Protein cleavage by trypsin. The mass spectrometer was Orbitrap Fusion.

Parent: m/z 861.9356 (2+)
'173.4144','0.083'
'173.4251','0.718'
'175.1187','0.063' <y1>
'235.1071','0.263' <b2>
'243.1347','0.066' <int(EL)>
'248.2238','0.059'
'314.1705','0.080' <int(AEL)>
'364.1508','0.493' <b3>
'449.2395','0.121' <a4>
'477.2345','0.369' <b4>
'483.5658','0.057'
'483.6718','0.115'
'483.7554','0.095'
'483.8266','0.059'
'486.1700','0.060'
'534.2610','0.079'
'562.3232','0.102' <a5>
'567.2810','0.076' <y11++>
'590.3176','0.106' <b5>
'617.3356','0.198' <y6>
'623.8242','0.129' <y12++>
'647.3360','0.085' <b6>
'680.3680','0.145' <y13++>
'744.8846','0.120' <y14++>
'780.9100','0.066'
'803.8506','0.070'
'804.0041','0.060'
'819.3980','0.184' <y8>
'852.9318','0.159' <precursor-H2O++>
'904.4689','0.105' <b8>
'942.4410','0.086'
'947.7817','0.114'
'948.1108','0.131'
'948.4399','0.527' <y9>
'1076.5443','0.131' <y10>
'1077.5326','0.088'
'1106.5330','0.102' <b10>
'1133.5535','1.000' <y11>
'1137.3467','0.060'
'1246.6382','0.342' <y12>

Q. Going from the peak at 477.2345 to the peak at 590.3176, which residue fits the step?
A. The two peaks differ by 113.0831; this matches leucine or isoleucine (L/I), residue mass 113.0841.

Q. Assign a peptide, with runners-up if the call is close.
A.
- YAELLGKESDTNAGVR (99%)

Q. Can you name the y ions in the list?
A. y1, y6, y8, y9, y10, y11, y12, y13 and y14.

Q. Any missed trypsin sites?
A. Missed cleavages: 1; C-terminal to K7.

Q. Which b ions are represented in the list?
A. b2, b3, b4, b5, b6, b8 and b10.